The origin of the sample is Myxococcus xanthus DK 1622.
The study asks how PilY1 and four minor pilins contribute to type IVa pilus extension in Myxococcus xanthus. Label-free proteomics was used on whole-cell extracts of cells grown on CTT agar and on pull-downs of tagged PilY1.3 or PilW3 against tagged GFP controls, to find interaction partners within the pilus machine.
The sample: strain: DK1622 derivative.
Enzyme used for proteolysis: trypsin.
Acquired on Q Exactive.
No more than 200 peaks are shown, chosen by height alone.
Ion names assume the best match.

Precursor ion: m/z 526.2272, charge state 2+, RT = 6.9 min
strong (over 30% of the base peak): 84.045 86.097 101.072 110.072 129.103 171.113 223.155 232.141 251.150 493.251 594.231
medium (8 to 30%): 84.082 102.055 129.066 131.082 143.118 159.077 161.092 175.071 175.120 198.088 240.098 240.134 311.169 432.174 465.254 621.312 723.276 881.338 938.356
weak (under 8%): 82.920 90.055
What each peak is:
| m/z | ion |
|---|---|
| 84.045 | imm E-H2O |
| 86.097 | imm L/I |
| 102.055 | imm E |
| 143.118 | a2 |
| 171.113 | b2 |
| 175.120 | y1 |
| 232.141 | y2 |
| 240.134 | b3-H2O |
| 311.169 | b4-H2O |
| 432.174 | y8-H2O 2+ |
| 594.231 | y5 |
| 723.276 | y6 |
| 881.338 | y8 |
| 938.356 | y9 |
Proposed peptide: LGSAESC[+57.0215]DGR, confident
Modifications: carbamidomethylation on C7; Precursor mass error: -0.2 ppm; Explained intensity: 43%; Bonds covered: 6 of 9; From protein: Lipoprotein (MXAN_4743, Q1D368)